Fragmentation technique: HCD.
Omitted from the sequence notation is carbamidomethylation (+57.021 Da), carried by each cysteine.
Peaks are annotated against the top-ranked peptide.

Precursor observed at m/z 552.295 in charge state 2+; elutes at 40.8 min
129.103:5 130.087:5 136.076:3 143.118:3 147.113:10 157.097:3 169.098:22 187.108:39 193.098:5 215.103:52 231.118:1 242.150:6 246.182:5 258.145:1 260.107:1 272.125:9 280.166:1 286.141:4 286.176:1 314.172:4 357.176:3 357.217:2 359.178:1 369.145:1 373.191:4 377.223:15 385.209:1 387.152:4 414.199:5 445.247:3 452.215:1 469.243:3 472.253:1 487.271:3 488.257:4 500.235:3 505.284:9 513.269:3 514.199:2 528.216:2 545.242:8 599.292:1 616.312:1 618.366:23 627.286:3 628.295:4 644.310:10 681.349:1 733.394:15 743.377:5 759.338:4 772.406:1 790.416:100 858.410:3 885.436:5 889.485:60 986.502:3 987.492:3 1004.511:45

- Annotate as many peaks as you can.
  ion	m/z
y1	147.113
y2	246.182
y3	377.223
y4	505.284
y5	618.366
y6	733.394
y7	790.416
y8	889.485
y8++	445.247
y9	1004.511
b2	215.103
b3	314.172
b8	858.410
y1-H2O	129.103
y1-NH3	130.087
y4-H2O	487.271
y4-NH3	488.257
y7-H2O	772.406
y9-H2O	986.502
y9-NH3	987.492
a2	187.108
a3	286.176
internal VG	157.097
internal MV	231.118
internal LQ	242.150
internal QM	260.107
internal DVG	272.125
internal GDL	286.141
internal DLQ	357.176
internal QMV	359.178
internal LQM	373.191
internal VGDL	385.209
internal DVGD	387.152
internal GDLQ	414.199

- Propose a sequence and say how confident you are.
  VDVGDLQMVK (prob. 99%)

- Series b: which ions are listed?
  b2, b3 and b8.

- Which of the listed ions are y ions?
  y1, y2, y3, y4, y5, y6, y7, y8 and y9.

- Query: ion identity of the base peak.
  For m/z 790.416, the assignment is y7: the last 7 residues (GDLQMVK), charge 1+.

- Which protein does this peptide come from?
  Pancreatic triacylglycerol lipase (PNLIP, P16233), residues 407 to 416.